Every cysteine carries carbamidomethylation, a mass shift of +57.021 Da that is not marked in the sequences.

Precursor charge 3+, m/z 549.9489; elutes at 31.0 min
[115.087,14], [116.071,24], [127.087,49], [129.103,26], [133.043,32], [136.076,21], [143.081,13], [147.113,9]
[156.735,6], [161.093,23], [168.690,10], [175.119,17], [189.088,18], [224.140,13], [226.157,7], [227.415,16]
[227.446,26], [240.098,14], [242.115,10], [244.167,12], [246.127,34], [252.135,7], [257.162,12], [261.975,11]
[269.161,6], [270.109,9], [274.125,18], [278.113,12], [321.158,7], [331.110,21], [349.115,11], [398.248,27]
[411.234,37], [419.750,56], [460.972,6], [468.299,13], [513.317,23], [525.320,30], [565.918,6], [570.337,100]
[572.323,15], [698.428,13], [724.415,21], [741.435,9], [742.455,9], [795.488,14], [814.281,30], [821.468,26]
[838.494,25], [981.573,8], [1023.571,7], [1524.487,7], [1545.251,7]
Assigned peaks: 175.119: y1 +R, 513.317: y4 +PQI, 257.162: y4 2+, 570.337: y5 +G, 741.435: y6 +K[Carbamyl], 838.494: y7 +P, 419.750: y7 2+, 1023.571: y10 +GGA, 189.088: b2 +ST, 349.115: b3 +C, 724.415: y6-NH3, 821.468: y7-NH3, 411.234: y7-NH3 2+, 331.110: b3-H2O, 161.093: a2, 246.127: int(CI-CO), 269.161: int(PK[Carbamyl]), 274.125: int(CI), 278.113: int(YGG), 133.043: imm(C(cam)), 136.076: imm(Y)
Call: STCIYGGAPK[Carbamyl]GPQIR
Confidence in the match: probable
Modifications: carbamylation on K10; Explained intensity: 53%; Bond coverage: 8 of 14; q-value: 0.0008; Order not fixed by the main ion series: S1-T2, I4-Y5, G6-A8, P12-I14

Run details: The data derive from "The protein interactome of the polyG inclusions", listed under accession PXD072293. The biological material was derived from Homo sapiens. For digestion, trypsin was used. Acquisition: HCD on timsTOF Pro.